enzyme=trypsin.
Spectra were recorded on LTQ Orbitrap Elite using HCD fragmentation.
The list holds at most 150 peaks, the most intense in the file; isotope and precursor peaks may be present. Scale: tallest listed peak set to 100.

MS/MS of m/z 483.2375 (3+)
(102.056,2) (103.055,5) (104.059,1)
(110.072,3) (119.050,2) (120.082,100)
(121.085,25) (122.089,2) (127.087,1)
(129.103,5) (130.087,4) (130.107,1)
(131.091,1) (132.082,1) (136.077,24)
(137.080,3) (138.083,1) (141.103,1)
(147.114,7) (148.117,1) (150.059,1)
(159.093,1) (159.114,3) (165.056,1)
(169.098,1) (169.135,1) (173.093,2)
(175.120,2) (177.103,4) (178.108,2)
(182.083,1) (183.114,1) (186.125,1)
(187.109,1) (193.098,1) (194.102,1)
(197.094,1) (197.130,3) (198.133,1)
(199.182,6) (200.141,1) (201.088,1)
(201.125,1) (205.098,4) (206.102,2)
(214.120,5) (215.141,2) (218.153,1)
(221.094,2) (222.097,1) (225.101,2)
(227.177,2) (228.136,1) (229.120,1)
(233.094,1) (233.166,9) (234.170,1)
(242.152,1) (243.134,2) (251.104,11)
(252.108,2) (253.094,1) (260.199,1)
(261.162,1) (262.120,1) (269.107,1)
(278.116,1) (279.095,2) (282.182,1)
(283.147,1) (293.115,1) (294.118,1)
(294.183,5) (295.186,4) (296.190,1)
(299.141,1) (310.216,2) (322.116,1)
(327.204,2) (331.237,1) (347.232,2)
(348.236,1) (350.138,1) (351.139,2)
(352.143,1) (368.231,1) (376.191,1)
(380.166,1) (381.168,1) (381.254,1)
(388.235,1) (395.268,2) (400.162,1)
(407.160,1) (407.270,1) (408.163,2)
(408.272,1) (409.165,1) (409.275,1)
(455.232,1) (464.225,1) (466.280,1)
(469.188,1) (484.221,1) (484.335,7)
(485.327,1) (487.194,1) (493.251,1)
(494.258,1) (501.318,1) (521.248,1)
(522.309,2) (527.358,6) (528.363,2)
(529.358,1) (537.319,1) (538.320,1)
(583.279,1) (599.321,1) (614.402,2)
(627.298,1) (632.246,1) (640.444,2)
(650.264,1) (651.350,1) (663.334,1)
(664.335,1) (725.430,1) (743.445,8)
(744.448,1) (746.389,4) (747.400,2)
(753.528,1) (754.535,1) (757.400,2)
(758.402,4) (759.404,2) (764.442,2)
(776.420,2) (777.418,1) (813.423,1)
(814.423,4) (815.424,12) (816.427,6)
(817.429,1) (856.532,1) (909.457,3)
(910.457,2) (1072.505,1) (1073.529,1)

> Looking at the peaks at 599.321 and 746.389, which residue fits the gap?
The gap equals 147.068 and corresponds to phenylalanine (F), which has a residue mass of 147.068.

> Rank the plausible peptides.
FIDYYFDHSIK (very strong, 99%)

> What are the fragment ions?
110.072 → immonium H
120.082 → immonium F
121.085 → immonium F isotope
122.089 → immonium F 2nd isotope
129.103 → y1-H2O
130.087 → y1-NH3
130.107 → y1-H2O isotope
131.091 → y1-NH3 isotope
136.077 → immonium Y
137.080 → immonium Y isotope
138.083 → immonium Y 2nd isotope
147.114 → y1
148.117 → y1 isotope
183.114 → internal SI-H2O
201.125 → internal SI
225.101 → internal HS
229.120 → internal ID
233.166 → a2
234.170 → a2 isotope
253.094 → internal DH
260.199 → y2
261.162 → b2
347.232 → y3
348.236 → y3 isotope
376.191 → b3
400.162 → internal FDH
455.232 → y7++
466.280 → y4-H2O
487.194 → internal FDHS
521.248 → b4-H2O
599.321 → y5
746.389 → y6
909.457 → y7
910.457 → y7 isotope
Probable second peptide in the scan: VNLIPVIAK, charge 2, m/z 483.82; its peaks: b2 214.120, y2 218.153, b3 327.204, y3 331.237, y5 527.358, y6 640.444, y7 753.528